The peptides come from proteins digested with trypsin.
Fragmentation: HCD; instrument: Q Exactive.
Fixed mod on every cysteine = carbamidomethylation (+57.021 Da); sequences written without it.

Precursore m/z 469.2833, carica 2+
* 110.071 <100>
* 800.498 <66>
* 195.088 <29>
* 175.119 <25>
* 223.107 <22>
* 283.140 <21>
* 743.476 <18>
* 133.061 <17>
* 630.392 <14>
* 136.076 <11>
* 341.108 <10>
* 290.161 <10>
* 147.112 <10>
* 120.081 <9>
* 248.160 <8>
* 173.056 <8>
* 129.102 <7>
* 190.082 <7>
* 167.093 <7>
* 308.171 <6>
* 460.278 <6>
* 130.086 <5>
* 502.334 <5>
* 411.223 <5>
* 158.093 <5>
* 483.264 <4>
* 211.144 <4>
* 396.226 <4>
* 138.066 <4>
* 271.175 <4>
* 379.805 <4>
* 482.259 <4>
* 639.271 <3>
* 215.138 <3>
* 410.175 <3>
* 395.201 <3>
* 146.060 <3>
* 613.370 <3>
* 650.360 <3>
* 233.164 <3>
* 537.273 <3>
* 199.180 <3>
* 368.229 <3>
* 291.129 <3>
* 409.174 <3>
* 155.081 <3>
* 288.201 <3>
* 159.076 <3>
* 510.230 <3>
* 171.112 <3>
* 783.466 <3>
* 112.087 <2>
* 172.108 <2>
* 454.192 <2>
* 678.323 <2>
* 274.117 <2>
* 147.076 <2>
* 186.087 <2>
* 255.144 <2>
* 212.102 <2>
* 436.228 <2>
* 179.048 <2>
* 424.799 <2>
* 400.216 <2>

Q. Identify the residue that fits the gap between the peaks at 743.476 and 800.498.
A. The gap comes to 57.022. The residue that fits is glycine (G), residue mass 57.021.

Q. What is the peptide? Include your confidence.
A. HGLQTLLR (confident, 99%)

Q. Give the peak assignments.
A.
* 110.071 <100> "imm. H"
* 800.498 <66> "y7"
* 195.088 <29> "b2"
* 175.119 <25> "y1"
* 223.107 <22> "n/a"
* 283.140 <21> "n/a"
* 743.476 <18> "y6"
* 133.061 <17> "n/a"
* 630.392 <14> "y5"
* 136.076 <11> "n/a"
* 341.108 <10> "n/a"
* 290.161 <10> "b3-H2O"
* 147.112 <10> "n/a"
* 120.081 <9> "n/a"
* 248.160 <8> "n/a"
* 173.056 <8> "n/a"
* 129.102 <7> "n/a"
* 190.082 <7> "n/a"
* 167.093 <7> "a2"
* 308.171 <6> "b3"
* 460.278 <6> "precursor-H2O++"
* 130.086 <5> "n/a"
* 502.334 <5> "y4"
* 411.223 <5> "n/a"
* 158.093 <5> "y1-NH3"
* 483.264 <4> "n/a"
* 211.144 <4> "n/a"
* 396.226 <4> "n/a"
* 138.066 <4> "n/a"
* 271.175 <4> "y2-NH3"
* 379.805 <4> "n/a"
* 482.259 <4> "n/a"
* 639.271 <3> "n/a"
* 215.138 <3> "TL internal"
* 410.175 <3> "n/a"
* 395.201 <3> "n/a"
* 146.060 <3> "n/a"
* 613.370 <3> "y5-NH3"
* 650.360 <3> "b6"
* 233.164 <3> "n/a"
* 537.273 <3> "b5"
* 199.180 <3> "n/a"
* 368.229 <3> "n/a"
* 291.129 <3> "n/a"
* 409.174 <3> "n/a"
* 155.081 <3> "n/a"
* 288.201 <3> "y2"
* 159.076 <3> "n/a"
* 510.230 <3> "n/a"
* 171.112 <3> "GL internal"
* 783.466 <3> "y7-NH3"
* 112.087 <2> "imm. R-NH3"
* 172.108 <2> "n/a"
* 454.192 <2> "n/a"
* 678.323 <2> "n/a"
* 274.117 <2> "n/a"
* 147.076 <2> "n/a"
* 186.087 <2> "n/a"
* 255.144 <2> "n/a"
* 212.102 <2> "n/a"
* 436.228 <2> "b4"
* 179.048 <2> "n/a"
* 424.799 <2> "n/a"
* 400.216 <2> "GLQT internal"

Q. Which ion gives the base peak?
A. m/z 110.071 is labelled imm. H, which refers to the immonium ion of histidine.

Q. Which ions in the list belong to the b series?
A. b2, b3, b4, b5 and b6.

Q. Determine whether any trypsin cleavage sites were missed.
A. Count: 0.